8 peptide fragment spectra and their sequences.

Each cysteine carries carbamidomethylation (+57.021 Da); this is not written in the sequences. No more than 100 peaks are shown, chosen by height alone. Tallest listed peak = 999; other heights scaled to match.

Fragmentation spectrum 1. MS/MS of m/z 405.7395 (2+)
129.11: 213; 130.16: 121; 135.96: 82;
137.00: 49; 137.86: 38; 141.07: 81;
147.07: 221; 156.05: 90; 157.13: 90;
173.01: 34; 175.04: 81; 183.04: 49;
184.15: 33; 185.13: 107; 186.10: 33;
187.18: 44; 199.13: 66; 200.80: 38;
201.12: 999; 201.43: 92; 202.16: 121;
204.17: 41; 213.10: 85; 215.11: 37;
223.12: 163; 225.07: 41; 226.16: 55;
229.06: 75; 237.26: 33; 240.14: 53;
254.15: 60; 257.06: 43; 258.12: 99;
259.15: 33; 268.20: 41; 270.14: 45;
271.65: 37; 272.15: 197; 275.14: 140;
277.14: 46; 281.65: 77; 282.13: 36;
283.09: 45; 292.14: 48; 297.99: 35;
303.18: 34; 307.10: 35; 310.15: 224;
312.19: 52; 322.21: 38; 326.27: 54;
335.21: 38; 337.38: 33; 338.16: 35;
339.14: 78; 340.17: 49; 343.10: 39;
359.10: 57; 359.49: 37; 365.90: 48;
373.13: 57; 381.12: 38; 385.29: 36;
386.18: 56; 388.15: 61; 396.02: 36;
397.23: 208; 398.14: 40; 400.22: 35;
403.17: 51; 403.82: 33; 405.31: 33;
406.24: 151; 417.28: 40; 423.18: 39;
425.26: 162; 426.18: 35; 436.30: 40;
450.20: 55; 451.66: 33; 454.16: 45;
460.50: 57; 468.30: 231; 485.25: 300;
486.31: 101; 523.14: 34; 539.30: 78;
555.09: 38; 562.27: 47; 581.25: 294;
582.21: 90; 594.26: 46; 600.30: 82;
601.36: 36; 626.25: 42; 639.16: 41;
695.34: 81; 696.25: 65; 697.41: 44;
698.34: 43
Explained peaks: 147.07 (y1 +K), 275.14 (y2 +Q), 388.15 (y3 +L), 485.25 (y4 +P), 600.30 (y5 +D), 423.18 (b4), 129.11 (y1-H2O), 258.12 (y2-NH3), 468.30 (y4-NH3), 486.31 (y4+i), 601.36 (y5+i)
Best match: LPDPLQK - very strong
Precursor error: -0.3 ppm
Backbone bonds with an ion: 5 of 6

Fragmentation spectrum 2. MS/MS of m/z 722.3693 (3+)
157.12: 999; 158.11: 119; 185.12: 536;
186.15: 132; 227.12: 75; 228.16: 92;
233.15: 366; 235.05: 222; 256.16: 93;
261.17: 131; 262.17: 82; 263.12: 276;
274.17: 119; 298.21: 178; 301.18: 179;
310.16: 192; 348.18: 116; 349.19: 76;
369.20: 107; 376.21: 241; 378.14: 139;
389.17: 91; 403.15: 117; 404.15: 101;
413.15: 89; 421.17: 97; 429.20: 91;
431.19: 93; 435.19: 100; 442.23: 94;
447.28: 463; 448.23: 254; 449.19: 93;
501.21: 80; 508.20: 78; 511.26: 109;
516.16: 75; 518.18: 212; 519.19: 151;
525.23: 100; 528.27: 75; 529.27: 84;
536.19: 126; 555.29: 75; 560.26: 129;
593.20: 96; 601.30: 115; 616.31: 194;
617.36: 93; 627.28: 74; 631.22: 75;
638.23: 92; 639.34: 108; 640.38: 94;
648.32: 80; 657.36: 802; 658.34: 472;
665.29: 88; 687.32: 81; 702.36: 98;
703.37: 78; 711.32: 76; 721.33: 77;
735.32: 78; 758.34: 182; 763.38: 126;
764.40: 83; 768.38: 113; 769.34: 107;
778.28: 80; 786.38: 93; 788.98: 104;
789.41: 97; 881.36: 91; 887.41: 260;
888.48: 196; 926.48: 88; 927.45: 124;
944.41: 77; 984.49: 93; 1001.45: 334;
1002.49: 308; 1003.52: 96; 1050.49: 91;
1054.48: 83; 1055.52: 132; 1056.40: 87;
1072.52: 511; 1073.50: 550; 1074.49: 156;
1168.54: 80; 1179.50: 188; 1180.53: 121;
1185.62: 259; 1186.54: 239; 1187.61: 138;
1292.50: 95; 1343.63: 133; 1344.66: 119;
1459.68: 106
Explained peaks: 310.16 (y2 +YK), 447.28 (y3 +H), 657.36 (y5 +PL), 786.38 (y6 +E), 887.41 (y7 +T), 1001.45 (y8 +N), 501.21 (y8²⁺), 1072.52 (y9 +A), 1185.62 (y10 +I), 1343.63 (y12 +GT), 185.12 (b2 +AI), 298.21 (b3 +L), 429.20 (y3-H2O), 639.34 (y5-H2O), 768.38 (y6-H2O), 984.49 (y8-NH3), 1055.52 (y9-NH3), 1168.54 (y10-NH3), 157.12 (a2), 560.26 (y4 or b5), 1056.40 (y9-NH3+i), 1186.54 (y10+i), 1344.66 (y12+i)
Best match: AILFDFDGTIANTEPLHYK - very strong
Precursor error: +0.9 ppm
Backbone bonds with an ion: 11 of 18

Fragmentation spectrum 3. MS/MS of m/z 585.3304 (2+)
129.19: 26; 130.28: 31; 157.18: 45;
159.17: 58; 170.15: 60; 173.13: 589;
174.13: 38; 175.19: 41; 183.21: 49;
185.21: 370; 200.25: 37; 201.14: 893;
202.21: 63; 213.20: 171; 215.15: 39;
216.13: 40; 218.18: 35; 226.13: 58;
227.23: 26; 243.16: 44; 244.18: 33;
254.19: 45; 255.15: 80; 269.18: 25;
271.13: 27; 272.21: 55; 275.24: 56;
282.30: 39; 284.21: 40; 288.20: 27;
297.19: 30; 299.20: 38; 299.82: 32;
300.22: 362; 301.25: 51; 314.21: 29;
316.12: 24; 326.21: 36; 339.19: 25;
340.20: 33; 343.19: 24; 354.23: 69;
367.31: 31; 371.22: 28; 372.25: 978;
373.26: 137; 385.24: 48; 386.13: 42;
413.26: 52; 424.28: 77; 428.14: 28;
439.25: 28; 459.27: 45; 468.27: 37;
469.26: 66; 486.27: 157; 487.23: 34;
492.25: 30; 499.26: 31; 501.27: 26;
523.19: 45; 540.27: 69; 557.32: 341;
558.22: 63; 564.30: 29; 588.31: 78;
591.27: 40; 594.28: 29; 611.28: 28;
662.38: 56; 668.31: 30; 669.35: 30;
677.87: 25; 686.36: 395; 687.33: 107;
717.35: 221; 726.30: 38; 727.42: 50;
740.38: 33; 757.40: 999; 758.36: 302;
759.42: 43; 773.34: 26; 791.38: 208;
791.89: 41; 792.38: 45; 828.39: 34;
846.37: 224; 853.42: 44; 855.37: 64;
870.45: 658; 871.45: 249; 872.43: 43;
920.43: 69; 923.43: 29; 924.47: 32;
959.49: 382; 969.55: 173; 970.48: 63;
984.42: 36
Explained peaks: 218.18 (y2 +AK), 275.24 (y3 +G), 372.25 (y4 +P), 486.27 (y5 +N), 557.32 (y6 +A), 686.36 (y7 +E), 757.40 (y8 +A), 870.45 (y9 +L), 969.55 (y10 +V), 201.14 (b2 +SL), 300.22 (b3 +V), 413.26 (b4 +L), 354.23 (y4-H2O), 468.27 (y5-H2O), 469.26 (y5-NH3), 540.27 (y6-NH3), 668.31 (y7-H2O), 740.38 (y8-NH3), 853.42 (y9-NH3), 183.21 (b2-H2O), 173.13 (a2), 272.21 (a3), 373.26 (y4+i), 487.23 (y5+i), 558.22 (y6+i), 687.33 (y7+i), 758.36 (y8+i), 871.45 (y9+i), 970.48 (y10+i)
Best match: SLVLAEANPGAK - very strong
Precursor error: +0.9 ppm
Backbone bonds with an ion: 9 of 11

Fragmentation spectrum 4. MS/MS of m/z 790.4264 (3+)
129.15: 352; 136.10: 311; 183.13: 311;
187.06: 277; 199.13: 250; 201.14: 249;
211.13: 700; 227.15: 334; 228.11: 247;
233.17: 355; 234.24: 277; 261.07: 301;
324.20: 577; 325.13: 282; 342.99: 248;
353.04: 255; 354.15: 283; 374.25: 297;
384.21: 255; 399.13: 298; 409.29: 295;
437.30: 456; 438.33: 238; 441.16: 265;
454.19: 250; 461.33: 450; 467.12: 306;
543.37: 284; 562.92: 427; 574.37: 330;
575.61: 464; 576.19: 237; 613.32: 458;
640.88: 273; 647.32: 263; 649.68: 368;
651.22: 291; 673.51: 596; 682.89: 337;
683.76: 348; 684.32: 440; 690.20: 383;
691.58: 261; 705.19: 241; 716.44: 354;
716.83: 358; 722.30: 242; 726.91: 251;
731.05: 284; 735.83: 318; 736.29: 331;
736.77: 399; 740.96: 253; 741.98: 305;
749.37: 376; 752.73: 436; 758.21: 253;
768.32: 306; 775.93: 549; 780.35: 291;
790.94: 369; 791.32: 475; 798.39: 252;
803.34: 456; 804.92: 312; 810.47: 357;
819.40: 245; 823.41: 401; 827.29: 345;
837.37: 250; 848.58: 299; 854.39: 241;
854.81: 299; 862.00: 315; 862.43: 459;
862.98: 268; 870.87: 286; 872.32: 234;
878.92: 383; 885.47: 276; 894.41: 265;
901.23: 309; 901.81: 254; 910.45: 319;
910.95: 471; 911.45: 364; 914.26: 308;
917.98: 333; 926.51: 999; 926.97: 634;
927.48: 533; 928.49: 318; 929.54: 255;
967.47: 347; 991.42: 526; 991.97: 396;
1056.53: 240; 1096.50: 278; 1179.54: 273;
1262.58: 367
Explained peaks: 261.07 (y2 +NK), 374.25 (y3 +L), 1179.54 (y10), 768.32 (y13²⁺ +HAM(ox)), 854.39 (y15²⁺ +TA), 910.45 (y16²⁺ +L), 967.47 (y17²⁺ +L), 682.89 (y18³⁺ +I), 211.13 (b2 +LP), 324.20 (b3 +I), 437.30 (b4 +I), 741.98 (b20³⁺), 183.13 (a2), 803.34 (y14²⁺ or b15²⁺)
Best match: LPIILLTAHAM(ox)SGDRENFLNK - strong
Precursor error: +0.0 ppm
Backbone bonds with an ion: 10 of 20

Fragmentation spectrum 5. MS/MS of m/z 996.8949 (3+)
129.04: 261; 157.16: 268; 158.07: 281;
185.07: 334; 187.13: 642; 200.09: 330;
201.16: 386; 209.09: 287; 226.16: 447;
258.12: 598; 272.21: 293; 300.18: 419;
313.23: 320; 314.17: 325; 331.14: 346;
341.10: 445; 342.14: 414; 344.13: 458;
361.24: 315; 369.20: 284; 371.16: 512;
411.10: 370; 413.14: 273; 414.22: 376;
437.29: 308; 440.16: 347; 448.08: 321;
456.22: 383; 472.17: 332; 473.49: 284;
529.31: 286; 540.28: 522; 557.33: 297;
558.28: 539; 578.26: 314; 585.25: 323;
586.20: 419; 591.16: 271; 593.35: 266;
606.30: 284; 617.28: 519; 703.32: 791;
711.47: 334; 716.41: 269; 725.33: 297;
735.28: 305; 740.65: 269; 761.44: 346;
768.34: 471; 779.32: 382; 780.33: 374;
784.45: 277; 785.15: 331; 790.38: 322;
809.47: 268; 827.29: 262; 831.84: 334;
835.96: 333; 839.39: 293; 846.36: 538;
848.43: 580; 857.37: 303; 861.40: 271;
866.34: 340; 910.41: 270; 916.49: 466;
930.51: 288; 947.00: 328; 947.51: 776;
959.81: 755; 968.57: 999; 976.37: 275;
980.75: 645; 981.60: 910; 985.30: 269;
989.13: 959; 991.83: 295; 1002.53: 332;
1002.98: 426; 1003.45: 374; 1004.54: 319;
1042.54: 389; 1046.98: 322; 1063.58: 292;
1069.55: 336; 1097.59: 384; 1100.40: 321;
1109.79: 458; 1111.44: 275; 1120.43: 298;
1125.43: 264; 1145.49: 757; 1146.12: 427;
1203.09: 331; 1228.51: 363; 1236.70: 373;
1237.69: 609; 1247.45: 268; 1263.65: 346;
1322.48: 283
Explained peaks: 331.14 (y3 +VGR), 557.33 (y5 +LL), 784.45 (y7 +NI), 980.75 (y9 +PV), 1236.70 (y11 +QK), 848.43 (y15²⁺), 947.51 (y17²⁺ +PT), 1046.98 (y19²⁺ +AQ), 1146.12 (y21²⁺ +AQ), 1203.09 (y22²⁺ +L), 344.13 (b3 +TLE), 472.17 (b4 +Q), 585.25 (b5 +I), 968.57 (b9), 157.16 (y1-H2O), 158.07 (y1-NH3), 313.23 (y3-H2O), 187.13 (a2)
Best match: TLEQILAQAQPTETVEQKPVNILLVGR - very strong
Precursor error: -0.9 ppm
Backbone bonds with an ion: 13 of 26

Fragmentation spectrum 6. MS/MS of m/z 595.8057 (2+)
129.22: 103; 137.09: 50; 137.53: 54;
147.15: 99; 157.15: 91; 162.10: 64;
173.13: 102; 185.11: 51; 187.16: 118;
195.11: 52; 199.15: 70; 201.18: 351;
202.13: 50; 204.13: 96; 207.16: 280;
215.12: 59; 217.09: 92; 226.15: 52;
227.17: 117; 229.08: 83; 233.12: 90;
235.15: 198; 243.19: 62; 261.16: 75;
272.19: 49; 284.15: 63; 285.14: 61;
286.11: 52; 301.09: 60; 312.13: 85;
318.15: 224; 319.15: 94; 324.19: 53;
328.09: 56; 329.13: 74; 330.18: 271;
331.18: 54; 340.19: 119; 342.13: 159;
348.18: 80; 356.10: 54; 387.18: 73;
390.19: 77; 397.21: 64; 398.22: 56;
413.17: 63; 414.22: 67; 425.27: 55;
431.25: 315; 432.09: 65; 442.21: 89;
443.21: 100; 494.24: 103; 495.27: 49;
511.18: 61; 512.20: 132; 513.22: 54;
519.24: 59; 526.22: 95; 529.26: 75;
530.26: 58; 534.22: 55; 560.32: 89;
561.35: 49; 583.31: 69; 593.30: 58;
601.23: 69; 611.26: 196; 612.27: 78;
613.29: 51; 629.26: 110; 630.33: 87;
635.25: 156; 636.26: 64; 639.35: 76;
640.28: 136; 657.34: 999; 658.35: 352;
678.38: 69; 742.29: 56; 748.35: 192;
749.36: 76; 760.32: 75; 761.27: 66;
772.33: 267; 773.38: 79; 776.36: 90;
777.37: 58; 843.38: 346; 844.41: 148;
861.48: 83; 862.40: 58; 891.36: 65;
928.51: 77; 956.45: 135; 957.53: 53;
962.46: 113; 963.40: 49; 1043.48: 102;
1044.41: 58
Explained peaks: 147.15 (y1 +K), 261.16 (y2 +N), 318.15 (y3 +G), 431.25 (y4 +L), 560.32 (y5 +E), 657.34 (y6 +P), 772.33 (y7 +D), 843.38 (y8 +A), 956.45 (y9 +L), 1043.48 (y10 +S), 235.15 (b2 +FS), 348.18 (b3 +L), 534.22 (b5 +AD), 760.32 (b7 +PE), 243.19 (y2-H2O), 301.09 (y3-NH3), 414.22 (y4-NH3), 639.35 (y6-H2O), 640.28 (y6-NH3), 217.09 (b2-H2O), 330.18 (b3-H2O), 742.29 (b7-H2O), 207.16 (a2), 432.09 (y4+i), 658.35 (y6+i), 773.38 (y7+i), 844.41 (y8+i), 957.53 (y9+i)
Best match: FSLADPELGNK - very strong
Precursor error: -0.9 ppm
Backbone bonds with an ion: 10 of 10

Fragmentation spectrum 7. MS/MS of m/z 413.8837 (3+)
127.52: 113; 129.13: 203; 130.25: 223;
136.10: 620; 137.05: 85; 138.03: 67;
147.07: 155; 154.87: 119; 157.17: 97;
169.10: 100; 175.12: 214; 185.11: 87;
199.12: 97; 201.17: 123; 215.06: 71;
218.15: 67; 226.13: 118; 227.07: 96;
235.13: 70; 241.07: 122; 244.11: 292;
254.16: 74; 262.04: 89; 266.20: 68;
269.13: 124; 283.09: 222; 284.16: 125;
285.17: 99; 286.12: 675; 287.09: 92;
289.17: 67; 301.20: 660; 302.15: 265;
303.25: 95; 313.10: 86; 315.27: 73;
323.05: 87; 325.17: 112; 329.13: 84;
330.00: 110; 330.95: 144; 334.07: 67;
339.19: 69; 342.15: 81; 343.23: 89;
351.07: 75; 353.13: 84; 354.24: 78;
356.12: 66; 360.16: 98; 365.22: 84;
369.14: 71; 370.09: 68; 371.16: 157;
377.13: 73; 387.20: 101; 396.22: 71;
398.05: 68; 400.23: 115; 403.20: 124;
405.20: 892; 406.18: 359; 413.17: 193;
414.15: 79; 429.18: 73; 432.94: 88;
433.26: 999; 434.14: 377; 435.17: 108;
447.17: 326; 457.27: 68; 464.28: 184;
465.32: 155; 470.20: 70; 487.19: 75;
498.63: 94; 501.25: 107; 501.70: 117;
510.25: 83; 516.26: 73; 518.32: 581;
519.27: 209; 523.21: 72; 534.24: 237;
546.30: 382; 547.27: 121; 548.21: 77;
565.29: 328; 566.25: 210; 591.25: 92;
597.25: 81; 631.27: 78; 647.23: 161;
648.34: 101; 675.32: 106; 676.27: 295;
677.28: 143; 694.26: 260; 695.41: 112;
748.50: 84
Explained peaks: 147.07 (y1 +K), 244.11 (y2 +P), 301.20 (y3 +G), 464.28 (y4 +Y), 565.29 (y5 +T), 694.26 (y6 +E), 286.12 (b2 +RE), 433.26 (b3 +F), 546.30 (b4 +I), 675.32 (b5 +E), 470.20 (b7²⁺ +TY), 226.13 (y2-H2O), 269.13 (b2-NH3), 405.20 (a3), 518.32 (a4), 129.13 (a1 or y1-H2O), 136.10 (imm. Y), 434.14 (b3+i), 695.41 (y6+i)
Best match: REFIETYGPK - very strong
Precursor error: -0.2 ppm
Backbone bonds with an ion: 8 of 9

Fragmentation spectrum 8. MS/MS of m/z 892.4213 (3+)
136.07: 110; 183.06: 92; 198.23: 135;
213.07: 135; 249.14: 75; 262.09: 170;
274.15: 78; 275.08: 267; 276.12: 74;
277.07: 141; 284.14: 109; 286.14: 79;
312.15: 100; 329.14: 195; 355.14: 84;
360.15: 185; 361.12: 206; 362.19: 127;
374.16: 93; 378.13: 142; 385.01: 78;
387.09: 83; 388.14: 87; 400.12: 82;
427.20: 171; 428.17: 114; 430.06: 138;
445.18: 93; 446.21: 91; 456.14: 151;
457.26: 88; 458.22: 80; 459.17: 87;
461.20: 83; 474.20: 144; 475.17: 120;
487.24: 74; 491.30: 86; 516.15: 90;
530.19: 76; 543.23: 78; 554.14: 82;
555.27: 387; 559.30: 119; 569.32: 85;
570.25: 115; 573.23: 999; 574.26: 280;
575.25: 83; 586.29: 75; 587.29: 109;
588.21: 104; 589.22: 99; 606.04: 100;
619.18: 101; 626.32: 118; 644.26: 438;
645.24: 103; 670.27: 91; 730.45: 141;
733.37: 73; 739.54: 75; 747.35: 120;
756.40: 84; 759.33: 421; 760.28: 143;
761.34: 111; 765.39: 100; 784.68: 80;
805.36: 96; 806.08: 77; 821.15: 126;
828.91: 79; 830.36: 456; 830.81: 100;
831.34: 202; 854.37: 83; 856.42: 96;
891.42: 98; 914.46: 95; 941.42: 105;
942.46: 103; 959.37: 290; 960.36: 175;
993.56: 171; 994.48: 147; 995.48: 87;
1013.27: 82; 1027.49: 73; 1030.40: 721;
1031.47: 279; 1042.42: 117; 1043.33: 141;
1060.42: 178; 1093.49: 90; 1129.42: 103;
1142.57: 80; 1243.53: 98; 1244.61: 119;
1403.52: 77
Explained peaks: 262.09 (y2 +DK), 361.12 (y3 +V), 573.23 (y5 +PD), 644.26 (y6 +A), 759.33 (y7 +D), 830.36 (y8 +A), 959.37 (y9 +E), 1030.40 (y10 +A), 1129.42 (y11 +V), 1243.53 (y12 +N), 1403.52 (y13 +C), 1093.49 (y21²⁺), 277.07 (b2 +FE), 378.13 (b3 +T), 491.30 (b4 +I), 1060.42 (b10), 459.17 (y4-NH3), 555.27 (y5-H2O), 1042.42 (b10-H2O), 249.14 (a2), 914.46 (b17-H2O²⁺ or b9-NH3), 574.26 (y5+i), 645.24 (y6+i), 760.28 (y7+i), 960.36 (y9+i), 1031.47 (y10+i)
Best match: FETINPATGEVICNVAEADAPDVDK - very strong
Precursor error: -0.4 ppm
Backbone bonds with an ion: 15 of 24

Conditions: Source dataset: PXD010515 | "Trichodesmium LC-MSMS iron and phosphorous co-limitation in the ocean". Species of origin: Trichodesmium erythraeum IMS101. Experimental condition: strain: IMS101. Protein digestion was performed with trypsin. The instrument in this experiment was Orbitrap Fusion. Low-resolution MS/MS; allow 0.5 m/z on fragment masses.